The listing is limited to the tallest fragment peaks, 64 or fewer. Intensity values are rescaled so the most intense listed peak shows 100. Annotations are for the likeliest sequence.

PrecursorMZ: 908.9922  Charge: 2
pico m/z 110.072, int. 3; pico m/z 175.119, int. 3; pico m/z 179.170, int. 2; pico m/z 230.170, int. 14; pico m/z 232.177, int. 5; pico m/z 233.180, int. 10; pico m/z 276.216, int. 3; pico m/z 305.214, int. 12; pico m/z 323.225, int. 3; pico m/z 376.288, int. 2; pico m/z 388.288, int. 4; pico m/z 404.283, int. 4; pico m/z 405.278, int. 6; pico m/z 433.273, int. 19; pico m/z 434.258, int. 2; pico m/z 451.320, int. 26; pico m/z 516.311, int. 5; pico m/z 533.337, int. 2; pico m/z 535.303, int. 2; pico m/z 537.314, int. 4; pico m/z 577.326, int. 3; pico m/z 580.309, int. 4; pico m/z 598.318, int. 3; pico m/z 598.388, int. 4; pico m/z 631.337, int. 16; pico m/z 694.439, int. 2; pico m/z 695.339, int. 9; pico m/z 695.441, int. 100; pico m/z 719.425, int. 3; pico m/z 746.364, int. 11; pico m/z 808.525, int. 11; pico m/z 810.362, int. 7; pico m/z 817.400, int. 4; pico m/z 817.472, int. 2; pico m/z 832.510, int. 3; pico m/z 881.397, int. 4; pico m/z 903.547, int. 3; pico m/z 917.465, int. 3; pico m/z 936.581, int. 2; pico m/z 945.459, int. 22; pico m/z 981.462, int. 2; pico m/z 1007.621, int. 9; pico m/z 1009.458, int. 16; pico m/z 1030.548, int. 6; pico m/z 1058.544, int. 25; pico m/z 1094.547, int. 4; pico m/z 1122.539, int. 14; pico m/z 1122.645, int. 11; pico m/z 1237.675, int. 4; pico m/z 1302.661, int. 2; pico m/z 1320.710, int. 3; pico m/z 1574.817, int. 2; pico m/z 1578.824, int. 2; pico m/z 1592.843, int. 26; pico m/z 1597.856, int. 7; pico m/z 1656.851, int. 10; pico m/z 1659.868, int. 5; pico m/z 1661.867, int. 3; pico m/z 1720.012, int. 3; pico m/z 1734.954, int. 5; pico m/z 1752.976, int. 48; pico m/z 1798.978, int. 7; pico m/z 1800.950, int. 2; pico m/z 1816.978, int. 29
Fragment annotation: 451.320 -> y1 | 598.388 -> y2 | 695.441 -> y3 | 808.525 -> y4 | 936.581 -> y5 | 1007.621 -> y6 | 1122.645 -> y7 | 1237.675 -> y8 | 433.273 -> b1 | 580.309 -> b2 | 695.339 -> b3 | 810.362 -> b4 | 881.397 -> b5 | 1009.458 -> b6 | 1122.539 -> b7 | 1320.710 -> y9-CH4SO | 516.311 -> b2-CH4SO | 631.337 -> b3-CH4SO | 746.364 -> b4-CH4SO | 817.400 -> b5-CH4SO | 945.459 -> b6-CH4SO | 1058.544 -> b7-CH4SO | 1302.661 -> b9-CH4SO | 405.278 -> a1 | 981.462 -> a6 | 1094.547 -> a7 | 1816.978 -> precursor | 305.214 -> intact tag
Candidates, best first: {"[TMTpro]-QM[Oxidation]N[Deamidated]DAQIPFK[TMTpro]": "very strong, 99%"}
Precursor mass error: +0.7 ppm | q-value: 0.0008 | Precursor neutral mass: 1815.970 Da

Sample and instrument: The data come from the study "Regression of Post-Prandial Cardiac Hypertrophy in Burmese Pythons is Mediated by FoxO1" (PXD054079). Sample species: Python bivittatus. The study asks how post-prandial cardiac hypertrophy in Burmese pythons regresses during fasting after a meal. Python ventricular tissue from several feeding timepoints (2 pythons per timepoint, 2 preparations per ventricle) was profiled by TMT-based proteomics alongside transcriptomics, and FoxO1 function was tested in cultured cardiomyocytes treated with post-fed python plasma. Digestion protease: trypsin. MS/MS acquired on Q Exactive HF-X. Fragments with a clear isotope pattern were recalculated as singly charged ions.